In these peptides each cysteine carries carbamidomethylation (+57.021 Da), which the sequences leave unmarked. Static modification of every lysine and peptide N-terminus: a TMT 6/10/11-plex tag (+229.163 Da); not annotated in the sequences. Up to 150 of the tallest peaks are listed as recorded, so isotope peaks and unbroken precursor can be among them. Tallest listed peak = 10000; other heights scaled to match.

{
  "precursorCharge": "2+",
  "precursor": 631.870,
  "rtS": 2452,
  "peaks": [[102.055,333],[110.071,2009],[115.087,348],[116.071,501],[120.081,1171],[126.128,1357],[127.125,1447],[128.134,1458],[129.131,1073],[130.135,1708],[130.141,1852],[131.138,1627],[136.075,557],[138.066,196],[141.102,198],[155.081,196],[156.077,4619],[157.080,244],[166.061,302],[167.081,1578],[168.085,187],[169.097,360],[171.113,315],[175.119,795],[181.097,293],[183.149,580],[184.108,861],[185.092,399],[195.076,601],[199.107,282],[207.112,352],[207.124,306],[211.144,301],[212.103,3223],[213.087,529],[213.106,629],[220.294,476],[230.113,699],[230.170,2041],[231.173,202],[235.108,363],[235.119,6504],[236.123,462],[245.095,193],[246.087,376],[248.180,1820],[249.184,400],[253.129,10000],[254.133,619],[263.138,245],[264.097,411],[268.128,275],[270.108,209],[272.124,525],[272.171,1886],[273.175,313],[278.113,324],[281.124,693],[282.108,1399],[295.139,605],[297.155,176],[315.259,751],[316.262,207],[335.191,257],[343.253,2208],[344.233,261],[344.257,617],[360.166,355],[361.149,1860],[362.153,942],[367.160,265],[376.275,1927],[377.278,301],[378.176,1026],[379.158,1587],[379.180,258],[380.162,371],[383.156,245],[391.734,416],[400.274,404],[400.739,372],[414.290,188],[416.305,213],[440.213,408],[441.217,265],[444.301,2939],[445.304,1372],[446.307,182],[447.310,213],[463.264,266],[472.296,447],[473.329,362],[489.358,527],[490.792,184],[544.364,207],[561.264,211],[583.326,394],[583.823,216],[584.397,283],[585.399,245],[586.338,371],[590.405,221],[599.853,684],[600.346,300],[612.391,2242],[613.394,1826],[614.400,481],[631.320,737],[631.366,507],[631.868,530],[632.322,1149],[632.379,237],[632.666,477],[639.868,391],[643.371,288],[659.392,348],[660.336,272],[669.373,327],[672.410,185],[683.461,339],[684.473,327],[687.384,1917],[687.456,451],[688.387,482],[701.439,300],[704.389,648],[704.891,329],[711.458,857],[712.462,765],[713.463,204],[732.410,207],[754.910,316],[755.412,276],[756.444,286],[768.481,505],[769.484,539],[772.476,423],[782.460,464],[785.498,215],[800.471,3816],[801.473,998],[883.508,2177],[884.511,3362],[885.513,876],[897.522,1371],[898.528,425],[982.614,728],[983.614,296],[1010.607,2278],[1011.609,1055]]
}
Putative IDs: {"IENTLPIPH": 0.99}
Mods: only the fixed ones
Formula: C55[13C]4H96N13[15N]O16
Bonds covered: 8 of 8
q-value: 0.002
Source protein: DNA-directed RNA polymerase subunit beta (rpoB, A0ABX6NLD5)
Precursor neutral mass: 1261.725 Da
Residues whose order the peaks leave open: none
Marked peaks:
| m/z | ion |
|---|---|
| 156.077 | y1 |
| 253.129 | y2 |
| 463.264 | y4 |
| 343.253 | b1 |
| 472.296 | b2 |
| 586.338 | b3 |
| 687.384 | b4 |
| 800.471 | b5 |
| 897.522 | b6 |
| 1010.607 | b7 |
| 138.066 | y1-H2O |
| 235.119 | y2-H2O |
| 659.392 | y6-H2O |
| 669.373 | b4-H2O |
| 782.460 | b5-H2O |
| 315.259 | a1 |
| 444.301 | a2 |
| 772.476 | a5 |
| 982.614 | a7 |
| 631.868 | prec++ |
| 102.055 | imm E |
| 110.071 | imm H |
| 230.170 | intact tag |
| 126.128 | tag reporter |
| 127.125 | tag reporter |
| 128.134 | tag reporter |
| 129.131 | tag reporter |
| 130.135 | tag reporter |
| 130.141 | tag reporter |
| 131.138 | tag reporter |
| 157.080 | y1 iso1 |
| 231.173 | intact tag iso1 |
| 236.123 | y2-H2O iso1 |
| 254.133 | y2 iso1 |
| 316.262 | a1 iso1 |
| 344.257 | b1 iso1 |
| 445.304 | a2 iso1 |
| 446.307 | a2 iso2 |
| 688.387 | b4 iso1 |
| 801.473 | b5 iso1 |
| 898.528 | b6 iso1 |
| 983.614 | a7 iso1 |
| 1011.609 | b7 iso1 |

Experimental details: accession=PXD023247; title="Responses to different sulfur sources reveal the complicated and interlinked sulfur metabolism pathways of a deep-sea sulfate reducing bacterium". Organism(s): Oceanidesulfovibrio marinus. Experimental condition: run type: fraction series; strain: CS1; material: cells. The protease here was trypsin. The measurements used Q Exactive Plus as the mass spectrometer and HCD for fragmentation.